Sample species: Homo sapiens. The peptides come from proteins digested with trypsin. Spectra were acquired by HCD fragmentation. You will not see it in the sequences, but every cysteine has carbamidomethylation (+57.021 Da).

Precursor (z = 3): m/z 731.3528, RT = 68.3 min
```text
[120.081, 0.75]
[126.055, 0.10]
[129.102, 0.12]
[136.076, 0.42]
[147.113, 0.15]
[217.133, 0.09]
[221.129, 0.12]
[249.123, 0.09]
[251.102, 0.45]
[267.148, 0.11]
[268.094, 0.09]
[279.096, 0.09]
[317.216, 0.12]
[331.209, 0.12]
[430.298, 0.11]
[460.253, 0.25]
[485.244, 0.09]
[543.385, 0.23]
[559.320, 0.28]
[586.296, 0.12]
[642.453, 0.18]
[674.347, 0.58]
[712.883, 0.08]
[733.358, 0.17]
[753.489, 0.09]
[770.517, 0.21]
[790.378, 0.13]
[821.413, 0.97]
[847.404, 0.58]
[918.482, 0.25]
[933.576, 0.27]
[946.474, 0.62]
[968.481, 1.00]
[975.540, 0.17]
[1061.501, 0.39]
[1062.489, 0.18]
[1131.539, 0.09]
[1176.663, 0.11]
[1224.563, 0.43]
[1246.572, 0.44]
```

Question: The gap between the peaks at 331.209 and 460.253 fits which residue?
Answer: The interval measures 129.044 and matches glutamate (E), residue mass 129.043.

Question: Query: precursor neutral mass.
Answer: (m/z − 1.00728) × 3 = 2191.037 Da.

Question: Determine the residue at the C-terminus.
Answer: R (arginine).

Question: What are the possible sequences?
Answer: AREQTFGGVN[Deamidated]YFFDVEVGR
Conf.: high, 99%

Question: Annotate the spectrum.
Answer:
ion	m/z
y3+	331.209
y4+	460.253
y5+	559.320
y6+	674.347
y7+	821.413
y8+	968.481
y9+	1131.539
y10+	1246.572
b4+	485.244
b5+	586.296
b6+	733.358
b7+	790.378
b8+	847.404
b9+	946.474
b10+	1061.501
b11+	1224.563
a9+	918.482
int TF-CO	221.129
int TF	249.123
int N[Deamidated]Y-CO	251.102
int N[Deamidated]Y	279.096
Imm-F	120.081
Imm-Y	136.076